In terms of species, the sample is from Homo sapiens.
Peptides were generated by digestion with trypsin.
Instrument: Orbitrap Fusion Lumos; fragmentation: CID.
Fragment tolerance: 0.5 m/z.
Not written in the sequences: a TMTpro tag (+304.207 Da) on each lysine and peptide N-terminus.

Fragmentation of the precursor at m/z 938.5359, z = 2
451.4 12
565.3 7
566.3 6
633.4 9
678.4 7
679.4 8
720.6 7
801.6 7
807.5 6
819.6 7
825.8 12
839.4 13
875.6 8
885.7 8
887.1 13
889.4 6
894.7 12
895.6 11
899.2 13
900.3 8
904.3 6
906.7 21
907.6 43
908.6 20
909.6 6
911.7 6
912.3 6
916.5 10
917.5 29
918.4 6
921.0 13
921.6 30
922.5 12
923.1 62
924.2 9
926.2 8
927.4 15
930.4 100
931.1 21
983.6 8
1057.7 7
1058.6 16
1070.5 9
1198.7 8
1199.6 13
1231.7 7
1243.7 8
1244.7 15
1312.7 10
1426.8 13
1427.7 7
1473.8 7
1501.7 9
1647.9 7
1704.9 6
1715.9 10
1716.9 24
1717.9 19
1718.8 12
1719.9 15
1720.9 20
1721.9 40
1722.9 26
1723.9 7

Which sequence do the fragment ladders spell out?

Precursor record: m/z 938.5359 | charge 2+ | neutral mass 1875.057 Da.

y series, read from the C-terminus, starting from water plus a proton (19.018):
y1 451.4: +432.4 = K(+304.21)
y2 565.3: +113.9 = N
y3 678.4: +113.1 = L/I
y4 807.5: +129.1 = E
y5 894.7: +87.2 = S
y6 1057.7: +163.0 = Y
y? 1243.7: +186.0 = a gap consistent with W, or A + D, or E + G, or S + V
From the end of the y ladder to the whole peptide (MH+): 632.4 = a gap of unknown composition

b ladder as read from the N-terminus, with a proton (1.007) as the base:
b? 633.4: +632.4 = a gap of unknown composition
b? 720.6: +87.2 = S
b? 819.6: +99.0 = V
b? 1198.7: +379.1 = a gap of unknown composition
MH+ minus water minus the last b ion: 659.4 = a gap of unknown composition

What the steps support is (632.4 Da)SVYSELNK; they leave the rest open. L = Leu or Ile.

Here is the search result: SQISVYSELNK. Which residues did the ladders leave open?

632.4 = [TMTpro]-SQI (calculated 632.382)
Peptide mass: 1875.060 Da (calculated).

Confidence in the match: almost certain, 99%
Peak identities: 451.4: y(1), 565.3: y(2), 633.4: b(3), 678.4: y(3), 720.6: b(4), 801.6: b(5)-H2O, 807.5: y(4), 819.6: b(5), 894.7: y(5), 930.4: precursor-NH3++, 1057.7: y(6), 1198.7: b(8), 1243.7: y(8)